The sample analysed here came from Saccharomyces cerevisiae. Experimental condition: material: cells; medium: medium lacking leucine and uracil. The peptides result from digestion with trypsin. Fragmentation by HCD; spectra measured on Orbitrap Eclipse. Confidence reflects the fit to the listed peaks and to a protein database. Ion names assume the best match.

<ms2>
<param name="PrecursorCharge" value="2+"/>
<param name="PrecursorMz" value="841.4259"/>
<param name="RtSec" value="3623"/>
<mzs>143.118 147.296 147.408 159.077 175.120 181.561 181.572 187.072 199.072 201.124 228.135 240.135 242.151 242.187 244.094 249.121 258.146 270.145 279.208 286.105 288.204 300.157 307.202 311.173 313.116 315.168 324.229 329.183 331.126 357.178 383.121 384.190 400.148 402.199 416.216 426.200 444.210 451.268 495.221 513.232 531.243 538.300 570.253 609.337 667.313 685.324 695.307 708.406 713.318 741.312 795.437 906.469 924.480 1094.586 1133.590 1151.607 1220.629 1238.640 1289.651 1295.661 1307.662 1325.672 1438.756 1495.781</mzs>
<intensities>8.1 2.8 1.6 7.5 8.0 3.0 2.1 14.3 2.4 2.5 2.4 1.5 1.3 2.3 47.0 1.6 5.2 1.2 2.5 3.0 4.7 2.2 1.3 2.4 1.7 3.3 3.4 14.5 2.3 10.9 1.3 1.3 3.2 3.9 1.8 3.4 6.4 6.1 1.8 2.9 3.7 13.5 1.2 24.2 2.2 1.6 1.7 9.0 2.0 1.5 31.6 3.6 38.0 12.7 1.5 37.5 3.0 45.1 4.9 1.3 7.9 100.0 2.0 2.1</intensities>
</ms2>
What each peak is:
* 175.120 = y1 +R
* 288.204 = y2 +L
* 451.268 = y3 +Y
* 538.300 = y4 +S
* 609.337 = y5 +A
* 708.406 = y6 +V
* 795.437 = y7 +S
* 924.480 = y8 +E
* 1094.586 = y9 +K[+42.0106]
* 1151.607 = y10 +G
* 1238.640 = y11 +S
* 1325.672 = y12 +S
* 1438.756 = y13 +I
* 1495.781 = y14 +G
* 187.072 = b2 +DA
* 244.094 = b3 +G
* 357.178 = b4 +I
* 444.210 = b5 +S
* 531.243 = b6 +S
* 906.469 = y8-H2O
* 1133.590 = y10-H2O
* 1220.629 = y11-H2O
* 1307.662 = y12-H2O
* 426.200 = b5-H2O
* 513.232 = b6-H2O
* 570.253 = b7-H2O
* 159.077 = a2
* 329.183 = a4
* 416.216 = a5
* 201.124 = IS internal
* 228.135 = GK[+42.0106] internal
* 240.135 = GIS-H2O internal
* 242.151 = AGI internal
* 258.146 = GIS internal
* 300.157 = K[+42.0106]E internal
* 315.168 = SGK[+42.0106] internal
* 402.199 = SSGK[+42.0106] internal
* 143.118 = imm K(ac)
ID: DAGISSGK[+42.0106]ESVASYLR
How sure: 99%
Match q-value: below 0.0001
Taxon: Saccharomyces cerevisiae
Precursor neutral mass: 1680.837 Da
Order not shown by the fragments: D1-A2